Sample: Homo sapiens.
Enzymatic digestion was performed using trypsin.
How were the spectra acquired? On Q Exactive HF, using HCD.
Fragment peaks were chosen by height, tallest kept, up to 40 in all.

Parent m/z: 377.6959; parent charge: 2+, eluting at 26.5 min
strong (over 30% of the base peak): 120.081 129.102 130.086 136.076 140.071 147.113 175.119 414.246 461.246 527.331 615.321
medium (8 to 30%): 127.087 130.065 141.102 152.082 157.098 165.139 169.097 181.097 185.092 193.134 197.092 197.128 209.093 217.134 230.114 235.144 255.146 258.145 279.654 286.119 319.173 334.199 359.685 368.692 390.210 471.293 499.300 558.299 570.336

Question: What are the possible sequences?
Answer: [Acetyl]-PGPAAGSR
Probability: 99%

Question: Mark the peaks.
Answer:
175.119: y1 +R
319.173: y3 +GS
390.210: y4 +A
461.246: y5 +A
558.299: y6 +P
279.654: y6 2+
615.321: y7 +G
140.071: b1 +[Acetyl]-P
197.092: b2 +G
169.097: a2
368.692: p-H2O 2+

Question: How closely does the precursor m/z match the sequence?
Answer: The calculated m/z comes out at 377.6958, for an error of +0.4 ppm.

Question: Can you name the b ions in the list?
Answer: b1 and b2.

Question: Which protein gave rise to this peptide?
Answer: Casein kinase II subunit alpha' (CSNK2A2, P19784), residues 2 to 9.

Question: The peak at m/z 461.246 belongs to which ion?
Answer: The ion y5 gives the peak at m/z 461.246; it corresponds to the last 5 residues (AAGSR), charge 1+.